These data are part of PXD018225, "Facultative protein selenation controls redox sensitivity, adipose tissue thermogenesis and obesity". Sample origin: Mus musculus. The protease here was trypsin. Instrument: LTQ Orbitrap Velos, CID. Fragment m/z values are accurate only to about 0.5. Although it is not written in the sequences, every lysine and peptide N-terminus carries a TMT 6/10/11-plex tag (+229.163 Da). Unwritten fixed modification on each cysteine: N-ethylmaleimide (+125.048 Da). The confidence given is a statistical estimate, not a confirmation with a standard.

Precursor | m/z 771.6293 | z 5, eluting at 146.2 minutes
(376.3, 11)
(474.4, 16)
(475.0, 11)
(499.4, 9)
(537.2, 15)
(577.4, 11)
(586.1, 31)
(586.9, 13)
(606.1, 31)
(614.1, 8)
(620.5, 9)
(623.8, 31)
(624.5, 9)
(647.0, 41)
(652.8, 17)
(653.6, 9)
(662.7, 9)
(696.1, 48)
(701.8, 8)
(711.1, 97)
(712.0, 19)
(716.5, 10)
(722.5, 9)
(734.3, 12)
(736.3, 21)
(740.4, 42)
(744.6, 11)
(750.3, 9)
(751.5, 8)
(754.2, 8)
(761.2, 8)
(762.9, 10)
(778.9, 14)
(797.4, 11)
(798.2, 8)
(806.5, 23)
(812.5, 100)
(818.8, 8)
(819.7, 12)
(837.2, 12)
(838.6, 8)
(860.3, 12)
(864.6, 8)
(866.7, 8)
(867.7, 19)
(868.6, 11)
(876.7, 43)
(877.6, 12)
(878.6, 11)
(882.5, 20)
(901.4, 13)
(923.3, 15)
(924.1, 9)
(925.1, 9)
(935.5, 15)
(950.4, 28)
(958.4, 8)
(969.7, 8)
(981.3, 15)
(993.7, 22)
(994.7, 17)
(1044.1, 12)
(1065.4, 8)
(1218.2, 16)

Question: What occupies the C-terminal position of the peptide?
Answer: Lysine (K)

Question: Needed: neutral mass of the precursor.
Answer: 3853.110 Da, the result of (m/z minus 1.00728) times 5.

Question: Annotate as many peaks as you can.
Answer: y1 (376.3); b2 (474.4); y9²⁺ (577.4); y10²⁺ (606.1); y12²⁺ (711.1); y4-H2O (722.5); y4 (740.4); b17³⁺ (812.5); y15²⁺ (876.7); b20³⁺ (901.4); y16²⁺ (950.4); y17²⁺ or y7-H2O (993.7)

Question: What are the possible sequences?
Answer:
1) EDLGKEIHDLFLSFDDTPLGAASLAQVHK | 99%

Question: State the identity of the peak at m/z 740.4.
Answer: The peak at m/z 740.4 is the ion y4, which here means the last 4 residues (QVHK), charge 1+.

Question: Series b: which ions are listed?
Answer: b2, b17 and b20.

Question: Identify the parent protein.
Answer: AarF domain-containing protein kinase 1 (Adck1, Q9D0L4), residues 136 to 164.

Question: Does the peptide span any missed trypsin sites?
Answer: Number missed: 1, directly after K5.